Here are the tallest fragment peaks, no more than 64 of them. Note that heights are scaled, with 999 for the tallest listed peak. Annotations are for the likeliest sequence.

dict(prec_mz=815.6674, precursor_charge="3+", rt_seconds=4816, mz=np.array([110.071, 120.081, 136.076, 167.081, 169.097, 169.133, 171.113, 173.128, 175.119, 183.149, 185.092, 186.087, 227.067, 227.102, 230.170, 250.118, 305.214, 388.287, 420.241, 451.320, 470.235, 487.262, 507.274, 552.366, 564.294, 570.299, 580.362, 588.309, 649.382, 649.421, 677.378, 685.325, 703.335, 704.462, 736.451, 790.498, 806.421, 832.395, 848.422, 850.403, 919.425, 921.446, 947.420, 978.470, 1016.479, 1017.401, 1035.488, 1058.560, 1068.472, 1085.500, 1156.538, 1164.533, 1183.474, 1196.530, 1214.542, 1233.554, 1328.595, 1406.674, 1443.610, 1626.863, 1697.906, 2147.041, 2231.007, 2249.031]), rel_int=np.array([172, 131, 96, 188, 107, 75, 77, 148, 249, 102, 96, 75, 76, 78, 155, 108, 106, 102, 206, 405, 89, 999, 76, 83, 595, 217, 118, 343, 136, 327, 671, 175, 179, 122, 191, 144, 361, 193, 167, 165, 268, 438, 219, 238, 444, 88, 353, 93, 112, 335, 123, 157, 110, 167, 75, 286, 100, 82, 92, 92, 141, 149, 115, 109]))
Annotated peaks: 120.081 is imm F | 167.081 is int PS-H2O | 171.113 is int GL | 175.119 is y1 | 185.092 is int PS | 305.214 is cleaved tag | 420.241 is b1 | 470.235 is y4-NH3 | 487.262 is y4 | 507.274 is b2 | 564.294 is b3 | 570.299 is y5-H2O | 588.309 is y5 | 649.382 is a4 | 677.378 is b4 | 685.325 is y6-H2O | 703.335 is y6 | 806.421 is b5 | 832.395 is y7-H2O | 850.403 is y7 | 919.425 is y8-H3PO4 | 921.446 is b6 | 978.470 is b7 | 1016.479 is y9-H3PO4 | 1017.401 is y8 | 1035.488 is b8 | 1164.533 is b9 | 1183.474 is y10-H3PO4 | 1233.554 is b10-H3PO4
Peptide call: [TMTpro]-DSGLEDGGES[Phospho]PS[Phospho]FDTPSQR - 98%
Calculated mass: 2443.9743 Da
Error: +2.5 ppm
Share of listed intensity explained: 61%
Bonds covered: 15 of 18
Protein's organism: Rattus norvegicus

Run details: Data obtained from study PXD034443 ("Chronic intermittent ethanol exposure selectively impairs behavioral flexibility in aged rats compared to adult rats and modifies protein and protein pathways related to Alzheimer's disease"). Sample organism: Rattus norvegicus. Sample conditions: material: hippocampus; time: young adult (8 weeks old at start); extract: phosphopeptide enrichment; tmt mix: ethanol gavage and water gavage rats; fraction: 3. The enzyme used for digestion was trypsin. Instrument = Q Exactive HF.